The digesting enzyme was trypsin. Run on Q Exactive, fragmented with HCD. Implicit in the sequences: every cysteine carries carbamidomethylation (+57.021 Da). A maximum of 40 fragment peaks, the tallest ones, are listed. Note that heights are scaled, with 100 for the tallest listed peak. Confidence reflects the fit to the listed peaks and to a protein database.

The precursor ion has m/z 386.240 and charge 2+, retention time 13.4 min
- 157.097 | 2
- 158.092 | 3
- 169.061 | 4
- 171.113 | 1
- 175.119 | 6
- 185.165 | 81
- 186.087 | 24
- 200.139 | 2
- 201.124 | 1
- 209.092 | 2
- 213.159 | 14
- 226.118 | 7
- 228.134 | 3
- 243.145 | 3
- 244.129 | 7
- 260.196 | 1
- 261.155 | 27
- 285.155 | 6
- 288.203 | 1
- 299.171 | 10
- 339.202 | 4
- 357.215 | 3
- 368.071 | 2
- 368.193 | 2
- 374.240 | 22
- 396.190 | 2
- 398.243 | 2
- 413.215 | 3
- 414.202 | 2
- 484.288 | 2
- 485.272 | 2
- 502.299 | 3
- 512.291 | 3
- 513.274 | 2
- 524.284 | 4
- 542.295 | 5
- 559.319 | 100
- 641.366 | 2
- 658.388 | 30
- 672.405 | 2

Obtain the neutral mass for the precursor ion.
Taking the proton mass 1.00728 off the m/z and then multiplying by 2 gives 770.465 Da.

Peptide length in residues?
Length: 7 residues.

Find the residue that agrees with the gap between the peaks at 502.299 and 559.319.
The match is glycine (G): gap 57.020, residue mass 57.021.

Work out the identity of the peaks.
| m/z | ion |
|---|---|
| 559.32 | y5 |
| 185.17 | a2 |
| 658.39 | y6 |
| 261.16 | y2 |
| 186.09 | internal GQ |
| 374.24 | y3 |
| 213.16 | b2 |
| 299.17 | internal GQL |
| 244.13 | y2-NH3 |
| 285.16 | internal VGQ |
| 542.30 | y5-NH3 |
| 413.22 | internal GQLN |
| 158.09 | internal GQ-CO |
| 357.22 | y3-NH3 |
| 243.15 | y2-H2O |
| 502.30 | y4 |
| 228.13 | internal LN |
| 157.10 | internal VG |
| 641.37 | y6-NH3 |
| 398.24 | b4 |
| 484.29 | y4-H2O |
| 485.27 | y4-NH3 |
| 200.14 | internal LN-CO |

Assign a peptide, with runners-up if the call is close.
LVGQLNK
Confidence in the match: very high

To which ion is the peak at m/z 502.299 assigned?
The peak at m/z 502.299 is y4: the last 4 residues (QLNK), charge 1+.

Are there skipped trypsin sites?
None present.

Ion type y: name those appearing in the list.
y2, y3, y4, y5 and y6.